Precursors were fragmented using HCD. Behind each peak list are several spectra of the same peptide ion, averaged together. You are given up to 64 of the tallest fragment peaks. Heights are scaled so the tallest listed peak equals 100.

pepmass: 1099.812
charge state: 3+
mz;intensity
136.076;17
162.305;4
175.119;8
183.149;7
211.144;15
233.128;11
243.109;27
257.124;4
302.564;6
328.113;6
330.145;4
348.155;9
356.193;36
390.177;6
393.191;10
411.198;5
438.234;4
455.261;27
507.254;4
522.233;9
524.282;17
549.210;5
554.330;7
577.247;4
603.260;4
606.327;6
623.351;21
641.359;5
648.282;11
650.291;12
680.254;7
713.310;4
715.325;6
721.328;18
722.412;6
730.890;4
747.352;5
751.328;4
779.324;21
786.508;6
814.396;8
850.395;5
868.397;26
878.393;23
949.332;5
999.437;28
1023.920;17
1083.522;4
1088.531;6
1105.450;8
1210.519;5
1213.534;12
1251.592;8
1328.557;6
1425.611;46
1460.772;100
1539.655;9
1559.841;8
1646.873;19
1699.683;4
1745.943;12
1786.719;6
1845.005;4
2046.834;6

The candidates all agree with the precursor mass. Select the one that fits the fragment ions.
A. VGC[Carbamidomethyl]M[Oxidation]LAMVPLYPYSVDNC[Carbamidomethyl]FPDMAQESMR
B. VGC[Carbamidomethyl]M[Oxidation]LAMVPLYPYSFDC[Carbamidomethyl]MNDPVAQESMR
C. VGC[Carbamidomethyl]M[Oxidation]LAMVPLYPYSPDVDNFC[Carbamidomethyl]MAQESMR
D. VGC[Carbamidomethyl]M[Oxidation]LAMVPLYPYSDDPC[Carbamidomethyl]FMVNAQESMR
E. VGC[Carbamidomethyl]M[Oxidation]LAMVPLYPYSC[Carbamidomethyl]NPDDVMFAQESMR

Candidate E. Matched ions (b and y): 17 for A, 17 for B, 17 for C, 17 for D and 24 for E.

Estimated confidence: highly likely
Fragment ions: 1425.61 is y12; 999.44 is y8; 868.40 is y7; 878.39 is b8; 779.32 is b7; 721.33 is y6; 1023.92 is y17^2+; 136.08 is imm. Y; 211.14 is PL internal; 1213.53 is y10; 650.29 is y5; 648.28 is b6; 393.19 is y3; 522.23 is y4; 1539.66 is y13; 348.16 is PYS internal; 1251.59 is b11; 814.40 is b8-CH4SO; 1105.45 is y18^2+; 175.12 is y1; 183.15 is PL-CO internal; 1786.72 is y15; 1088.53 is b10; 2046.83 is y17; 328.11 is PDD internal; 1328.56 is y11; 715.33 is b7-CH4SO; 1210.52 is y20^2+; 850.40 is y7-H2O; 1699.68 is y14; 751.33 is a7; 713.31 is y12^2+; 330.15 is PYS-H2O internal; 577.25 is b5